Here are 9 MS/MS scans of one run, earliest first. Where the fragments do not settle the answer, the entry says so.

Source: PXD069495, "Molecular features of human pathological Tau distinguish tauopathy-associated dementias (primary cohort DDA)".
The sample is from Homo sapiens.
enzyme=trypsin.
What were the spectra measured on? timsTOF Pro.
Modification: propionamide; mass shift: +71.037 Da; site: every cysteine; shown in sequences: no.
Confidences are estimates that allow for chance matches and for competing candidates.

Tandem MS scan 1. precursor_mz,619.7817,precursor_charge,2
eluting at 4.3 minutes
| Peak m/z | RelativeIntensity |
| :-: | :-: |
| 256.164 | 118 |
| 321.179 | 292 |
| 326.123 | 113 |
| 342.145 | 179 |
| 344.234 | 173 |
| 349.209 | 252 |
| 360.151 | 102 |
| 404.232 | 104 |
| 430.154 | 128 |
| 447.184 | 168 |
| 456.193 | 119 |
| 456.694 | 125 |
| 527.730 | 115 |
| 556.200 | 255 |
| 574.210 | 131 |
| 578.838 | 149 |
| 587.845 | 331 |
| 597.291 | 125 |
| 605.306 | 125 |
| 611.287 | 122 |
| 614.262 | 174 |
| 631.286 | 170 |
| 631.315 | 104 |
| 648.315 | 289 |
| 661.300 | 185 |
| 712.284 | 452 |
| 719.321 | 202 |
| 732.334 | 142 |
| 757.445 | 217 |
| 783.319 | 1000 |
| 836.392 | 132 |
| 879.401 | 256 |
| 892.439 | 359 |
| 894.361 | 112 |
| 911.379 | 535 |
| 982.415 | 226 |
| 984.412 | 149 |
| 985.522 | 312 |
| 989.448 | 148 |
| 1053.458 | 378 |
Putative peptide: LAAAQADM[Oxidation]ESSK as its M+1 isotope [0.60]
What each peak is: b3 256.164, y3 321.179, y8-H2O++ 447.184, y8++ 456.193, y8++ iso1 456.694, y6 712.284, y7-CH4SO 719.321, y7 783.319, y8-NH3 894.361, y8 911.379, y9 982.415, y10 1053.458

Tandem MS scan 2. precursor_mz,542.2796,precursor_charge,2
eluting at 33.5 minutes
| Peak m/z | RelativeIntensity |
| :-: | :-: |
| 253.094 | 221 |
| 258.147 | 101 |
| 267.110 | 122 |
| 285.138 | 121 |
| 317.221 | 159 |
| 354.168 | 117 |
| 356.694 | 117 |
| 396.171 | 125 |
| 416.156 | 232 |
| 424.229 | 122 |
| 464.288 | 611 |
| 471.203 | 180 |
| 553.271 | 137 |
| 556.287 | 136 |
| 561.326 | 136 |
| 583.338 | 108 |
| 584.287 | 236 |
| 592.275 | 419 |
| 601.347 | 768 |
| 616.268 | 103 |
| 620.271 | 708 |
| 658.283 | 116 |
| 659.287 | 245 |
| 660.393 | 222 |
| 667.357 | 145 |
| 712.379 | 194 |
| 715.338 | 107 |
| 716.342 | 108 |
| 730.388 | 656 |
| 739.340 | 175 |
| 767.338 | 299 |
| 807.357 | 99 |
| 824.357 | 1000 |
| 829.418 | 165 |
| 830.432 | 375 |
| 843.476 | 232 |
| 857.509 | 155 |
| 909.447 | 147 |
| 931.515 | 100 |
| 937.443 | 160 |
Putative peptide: [Glu->pyro-Glu]-EEIEHFGIK [0.70]
What each peak is: int(EH) 267.110, int(HF) 285.138, y3 317.221, b3 354.168, y6-H2O++ 356.694, y4 464.288, int(EHFG) 471.203, a5 592.275, y5 601.347, b5 620.271, y6-H2O 712.379, y6 730.388, a6 739.340, b6 767.338, b7 824.357, y7 843.476, a8 909.447, b8 937.443

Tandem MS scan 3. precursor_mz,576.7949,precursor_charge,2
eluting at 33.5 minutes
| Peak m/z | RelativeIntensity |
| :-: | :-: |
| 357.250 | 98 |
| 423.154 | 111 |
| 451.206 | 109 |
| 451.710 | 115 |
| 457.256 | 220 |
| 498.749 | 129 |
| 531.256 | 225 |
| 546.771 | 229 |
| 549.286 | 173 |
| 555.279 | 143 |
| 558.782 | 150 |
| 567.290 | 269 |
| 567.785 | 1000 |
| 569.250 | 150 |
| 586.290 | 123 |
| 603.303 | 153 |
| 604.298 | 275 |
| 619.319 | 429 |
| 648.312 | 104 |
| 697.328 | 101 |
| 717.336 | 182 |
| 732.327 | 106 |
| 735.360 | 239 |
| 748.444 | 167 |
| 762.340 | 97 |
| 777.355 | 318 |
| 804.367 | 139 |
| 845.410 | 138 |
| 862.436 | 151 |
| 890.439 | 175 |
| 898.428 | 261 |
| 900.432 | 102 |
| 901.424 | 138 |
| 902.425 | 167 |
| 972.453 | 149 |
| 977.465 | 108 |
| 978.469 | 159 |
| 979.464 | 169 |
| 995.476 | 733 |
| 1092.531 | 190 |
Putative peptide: RPYWCISR as its M+1 isotope [0.99]
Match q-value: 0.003
What each peak is: y4 549.286, prec-H2O++ 567.290, prec-NH3++ 567.785, b4 603.303, y5 735.360, b5 777.355, a6 862.436, b6 890.439, y6 898.428, b7 977.465, y7-NH3 978.469, y7-NH3 iso1 979.464, y7 995.476

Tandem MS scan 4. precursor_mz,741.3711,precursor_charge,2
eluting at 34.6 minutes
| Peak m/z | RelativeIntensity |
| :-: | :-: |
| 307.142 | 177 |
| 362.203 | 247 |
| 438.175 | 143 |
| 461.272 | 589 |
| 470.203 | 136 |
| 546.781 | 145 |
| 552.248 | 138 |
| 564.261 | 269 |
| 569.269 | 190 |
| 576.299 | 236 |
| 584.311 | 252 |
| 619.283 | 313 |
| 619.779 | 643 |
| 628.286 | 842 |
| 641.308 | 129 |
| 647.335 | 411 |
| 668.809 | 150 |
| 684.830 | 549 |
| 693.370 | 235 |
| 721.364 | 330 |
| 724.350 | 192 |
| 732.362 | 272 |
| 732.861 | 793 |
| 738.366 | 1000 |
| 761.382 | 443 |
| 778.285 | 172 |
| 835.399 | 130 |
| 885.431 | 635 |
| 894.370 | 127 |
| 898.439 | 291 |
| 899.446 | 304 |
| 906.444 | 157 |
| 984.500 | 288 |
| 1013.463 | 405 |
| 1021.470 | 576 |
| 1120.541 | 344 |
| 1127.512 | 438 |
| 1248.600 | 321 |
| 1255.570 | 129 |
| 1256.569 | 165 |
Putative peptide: LLQNDHNADVQSK [0.99]
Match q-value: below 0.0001; Termini: one end was not made by the enzyme
What each peak is: y3 362.203, int(DHNA) 438.175, y4 461.272, y10++ 564.261, y5 576.299, b5 584.311, y11-H2O++ 619.283, y11-NH3++ 619.779, y11++ 628.286, y6 647.335, y12++ 684.830, a6 693.370, b6 721.364, prec-H2O++ 732.362, prec-NH3++ 732.861, y7 761.382, b7 835.399, y8 898.439, y8 iso1 899.446, b8 906.444, y9 1013.463, b9 1021.470, b10 1120.541, y10 1127.512, b11 1248.600, y11 1255.570, y11 iso1 1256.569

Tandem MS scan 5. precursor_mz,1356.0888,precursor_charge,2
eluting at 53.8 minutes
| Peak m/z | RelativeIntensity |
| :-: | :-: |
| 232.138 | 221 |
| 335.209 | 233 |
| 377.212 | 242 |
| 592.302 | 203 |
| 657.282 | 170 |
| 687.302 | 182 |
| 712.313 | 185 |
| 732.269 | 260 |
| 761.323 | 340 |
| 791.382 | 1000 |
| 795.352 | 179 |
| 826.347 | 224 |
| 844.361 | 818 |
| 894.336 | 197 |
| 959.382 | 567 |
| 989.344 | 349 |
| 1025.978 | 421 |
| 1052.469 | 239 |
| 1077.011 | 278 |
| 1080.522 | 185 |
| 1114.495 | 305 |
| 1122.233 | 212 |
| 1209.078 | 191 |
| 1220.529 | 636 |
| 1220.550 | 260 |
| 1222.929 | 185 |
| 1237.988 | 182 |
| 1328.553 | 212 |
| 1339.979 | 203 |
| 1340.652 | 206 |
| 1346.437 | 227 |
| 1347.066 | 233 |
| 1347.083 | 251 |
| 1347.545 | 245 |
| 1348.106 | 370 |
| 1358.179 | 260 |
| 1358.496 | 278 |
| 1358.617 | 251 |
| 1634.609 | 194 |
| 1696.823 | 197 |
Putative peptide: GTNPCSVNN[Deamidated]GDCSQLCLPTSETTR [0.35]
What each peak is: y3 377.212, b7-H2O 712.313, y7 791.382, b8-H2O 826.347, b8 844.361, b9 959.382, prec-H2O++ 1347.083

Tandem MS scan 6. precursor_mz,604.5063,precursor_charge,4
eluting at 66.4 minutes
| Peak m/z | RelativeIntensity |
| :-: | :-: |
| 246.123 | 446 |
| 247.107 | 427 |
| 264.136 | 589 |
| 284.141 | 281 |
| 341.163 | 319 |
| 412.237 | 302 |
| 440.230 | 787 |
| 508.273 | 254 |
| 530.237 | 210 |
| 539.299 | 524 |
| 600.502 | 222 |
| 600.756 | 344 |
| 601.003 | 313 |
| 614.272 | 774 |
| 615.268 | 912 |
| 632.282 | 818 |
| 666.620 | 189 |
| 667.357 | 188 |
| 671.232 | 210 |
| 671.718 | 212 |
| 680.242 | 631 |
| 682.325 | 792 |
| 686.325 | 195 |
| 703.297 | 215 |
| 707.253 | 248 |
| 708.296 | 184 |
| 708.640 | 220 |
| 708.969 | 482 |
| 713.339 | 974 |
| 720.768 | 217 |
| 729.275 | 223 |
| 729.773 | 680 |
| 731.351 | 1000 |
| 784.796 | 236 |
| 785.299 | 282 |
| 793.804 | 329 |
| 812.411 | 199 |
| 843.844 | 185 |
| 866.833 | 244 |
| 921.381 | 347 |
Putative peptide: QYPWGVVQVENENHCDFVK with an iron(III) ion in place of three protons (+52.911 Da) (unlocalised) [0.40]
What each peak is: a2 264.136, int(PW) 284.141, int(PWG) 341.163, int(PWGV) 440.230, y4 508.273, int(PWGVV) 539.299, b5-H2O 614.272, b5-NH3 615.268, b5 632.282, int(PWGVVQ) 667.357, y10-NH3++ 671.232, y5 682.325, y17+++ 708.640, y17+++ iso1 708.969, b6-H2O 713.339, y11-NH3++ 720.768, y11++ 729.275, b6 731.351, y12-NH3++ 784.796, y12-NH3++ iso1 785.299, b7-H2O 812.411

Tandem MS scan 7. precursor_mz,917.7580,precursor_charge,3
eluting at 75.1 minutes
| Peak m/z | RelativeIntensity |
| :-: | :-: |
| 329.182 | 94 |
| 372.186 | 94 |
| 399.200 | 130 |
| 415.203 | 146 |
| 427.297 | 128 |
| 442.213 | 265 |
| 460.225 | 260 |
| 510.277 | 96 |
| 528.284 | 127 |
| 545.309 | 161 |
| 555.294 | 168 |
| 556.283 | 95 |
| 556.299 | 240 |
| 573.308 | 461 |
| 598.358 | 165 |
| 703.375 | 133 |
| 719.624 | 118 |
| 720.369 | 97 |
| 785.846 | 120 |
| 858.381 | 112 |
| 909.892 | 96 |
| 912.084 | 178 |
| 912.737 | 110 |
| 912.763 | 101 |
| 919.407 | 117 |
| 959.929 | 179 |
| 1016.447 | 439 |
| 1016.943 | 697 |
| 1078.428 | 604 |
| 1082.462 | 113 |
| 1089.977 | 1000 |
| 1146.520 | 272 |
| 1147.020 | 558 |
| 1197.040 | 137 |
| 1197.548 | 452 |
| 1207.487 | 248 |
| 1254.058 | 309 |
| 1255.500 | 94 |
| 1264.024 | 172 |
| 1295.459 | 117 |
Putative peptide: LMNTLFNTTFETEEASHHEACVR [0.90]
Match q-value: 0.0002; Termini: one end was not made by the enzyme
What each peak is: int(NTL) 329.182, b4-H2O 442.213, b4 460.225, a5 545.309, b5-H2O 555.294, b5-NH3 556.283, b5 573.308, b6 720.369, y14++ 858.381, prec-NH3+++ 912.084, y17++ 1016.447, y17++ iso1 1016.943, y18++ 1089.977, y19++ 1146.520, y19++ iso1 1147.020, y20++ 1197.040, y21++ 1254.058

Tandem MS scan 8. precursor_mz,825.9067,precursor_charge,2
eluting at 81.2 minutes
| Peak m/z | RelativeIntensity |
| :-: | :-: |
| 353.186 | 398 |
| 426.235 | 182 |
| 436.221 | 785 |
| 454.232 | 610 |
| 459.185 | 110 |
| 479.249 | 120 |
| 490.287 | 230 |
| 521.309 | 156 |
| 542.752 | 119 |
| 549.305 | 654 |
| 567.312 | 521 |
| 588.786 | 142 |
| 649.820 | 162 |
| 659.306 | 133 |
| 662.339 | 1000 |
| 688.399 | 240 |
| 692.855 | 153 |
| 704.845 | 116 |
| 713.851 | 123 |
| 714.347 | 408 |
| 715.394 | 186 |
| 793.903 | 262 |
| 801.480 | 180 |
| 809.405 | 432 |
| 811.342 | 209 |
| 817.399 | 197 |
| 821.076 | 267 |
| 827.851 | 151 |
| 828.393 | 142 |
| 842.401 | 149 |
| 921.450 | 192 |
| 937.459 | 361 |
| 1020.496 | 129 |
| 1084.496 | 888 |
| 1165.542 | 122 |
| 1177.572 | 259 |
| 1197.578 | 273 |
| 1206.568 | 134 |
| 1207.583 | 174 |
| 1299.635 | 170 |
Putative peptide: [Glu->pyro-Glu]-EIQTLM[Oxidation]QFGDTEIK [0.75]
What each peak is: b3 353.186, a4 426.235, b4-H2O 436.221, b4 454.232, y4 490.287, y9++ 542.752, b5-H2O 549.305, b5 567.312, y11++ 649.820, y6 662.339, y12-H2O++ 704.845, y12++ 713.851, b6 714.347, prec-CH4SO++ 793.903, y7 809.405, prec-NH3++ 817.399, b7 842.401, y8 937.459, y9-CH4SO 1020.496, y9 1084.496, y10 1197.578

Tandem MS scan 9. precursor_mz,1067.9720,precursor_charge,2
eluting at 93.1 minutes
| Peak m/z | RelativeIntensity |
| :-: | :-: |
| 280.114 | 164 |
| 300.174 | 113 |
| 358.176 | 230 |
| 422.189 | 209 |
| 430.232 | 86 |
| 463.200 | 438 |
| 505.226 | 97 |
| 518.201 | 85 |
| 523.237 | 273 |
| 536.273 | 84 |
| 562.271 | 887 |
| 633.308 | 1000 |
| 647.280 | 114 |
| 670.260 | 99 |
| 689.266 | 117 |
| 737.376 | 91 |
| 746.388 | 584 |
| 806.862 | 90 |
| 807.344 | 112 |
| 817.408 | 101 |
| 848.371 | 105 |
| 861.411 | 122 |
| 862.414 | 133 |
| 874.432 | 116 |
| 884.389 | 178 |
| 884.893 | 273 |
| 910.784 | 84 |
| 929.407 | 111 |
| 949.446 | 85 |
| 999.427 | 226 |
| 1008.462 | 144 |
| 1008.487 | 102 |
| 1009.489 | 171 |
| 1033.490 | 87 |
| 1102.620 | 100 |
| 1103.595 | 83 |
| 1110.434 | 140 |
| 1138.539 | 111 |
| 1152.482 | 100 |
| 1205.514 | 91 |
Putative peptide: ECERDYQDDTLELYNR as its M+2 isotope [0.60]
What each peak is: b8 1110.434, y9 1138.539